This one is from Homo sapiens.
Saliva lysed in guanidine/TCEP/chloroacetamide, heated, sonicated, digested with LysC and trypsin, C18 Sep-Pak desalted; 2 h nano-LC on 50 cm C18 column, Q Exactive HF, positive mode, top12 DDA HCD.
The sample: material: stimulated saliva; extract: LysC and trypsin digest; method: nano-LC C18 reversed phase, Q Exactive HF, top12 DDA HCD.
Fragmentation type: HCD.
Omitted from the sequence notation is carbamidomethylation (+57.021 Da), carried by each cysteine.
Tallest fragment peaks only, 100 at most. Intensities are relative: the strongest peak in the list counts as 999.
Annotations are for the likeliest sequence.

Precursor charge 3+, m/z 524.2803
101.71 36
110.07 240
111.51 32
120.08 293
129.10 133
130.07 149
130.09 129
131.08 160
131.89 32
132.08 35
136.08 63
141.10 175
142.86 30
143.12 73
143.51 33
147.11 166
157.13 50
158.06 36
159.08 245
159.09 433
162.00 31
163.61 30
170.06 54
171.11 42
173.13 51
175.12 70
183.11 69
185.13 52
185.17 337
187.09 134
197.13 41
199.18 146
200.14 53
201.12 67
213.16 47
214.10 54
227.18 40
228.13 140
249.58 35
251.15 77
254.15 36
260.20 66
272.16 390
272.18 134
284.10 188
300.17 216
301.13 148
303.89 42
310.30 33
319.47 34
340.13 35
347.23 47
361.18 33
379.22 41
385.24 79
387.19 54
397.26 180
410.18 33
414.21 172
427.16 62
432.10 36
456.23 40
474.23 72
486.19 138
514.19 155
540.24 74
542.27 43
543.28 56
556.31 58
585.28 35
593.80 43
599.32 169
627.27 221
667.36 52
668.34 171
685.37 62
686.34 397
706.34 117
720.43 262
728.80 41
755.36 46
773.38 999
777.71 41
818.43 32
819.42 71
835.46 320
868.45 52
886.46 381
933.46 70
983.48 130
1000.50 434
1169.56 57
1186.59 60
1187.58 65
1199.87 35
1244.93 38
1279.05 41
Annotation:
m/z 773.38: y7
m/z 1000.50: y9
m/z 159.09: immonium W
m/z 686.34: y6
m/z 272.16: b3
m/z 886.46: y8
m/z 159.08: b2
m/z 110.07: immonium H
m/z 300.17: LW internal
m/z 397.26: y3
m/z 414.21: LWN internal
m/z 668.34: b6-NH3
m/z 599.32: y5
m/z 147.11: y1
m/z 131.08: a2
m/z 301.13: WN internal
m/z 199.18: IL-CO internal
m/z 228.13: NL internal
m/z 272.18: LW-CO internal
m/z 129.10: y1-H2O
m/z 983.48: y9-NH3
m/z 130.09: y1-NH3
m/z 385.24: b4
m/z 251.15: HL internal
m/z 143.12: GI-CO internal
m/z 183.11: LS-H2O internal
m/z 201.12: LS internal
m/z 260.20: y2
m/z 1187.58: y10 M+1
m/z 685.37: b6
m/z 427.16: SSDH internal
m/z 1186.59: y10
m/z 1169.56: y10-NH3
m/z 387.19: y7(2+)
m/z 200.14: NL-CO internal
m/z 667.36: b6-H2O
m/z 868.45: b8-NH3
m/z 173.13: LS-CO internal
m/z 755.36: y7-H2O
m/z 593.80: y10(2+)
m/z 171.11: GI internal
m/z 227.18: IL internal
m/z 254.15: b3-H2O
m/z 585.28: y10-NH3(2+)
m/z 340.13: SDH internal
Sequences that fit:
1. TGILWNLSSSDHLK (0.99)
Mods: none | Formula: C70H111N19O22 | Precursor error: +2.5 ppm | Matched intensity: 62% | Protein match: Plakophilin-3 (PKP3, Q9Y446) | Location: 424-437 | Order not fixed by the main ion series: T1-G2, S10-D11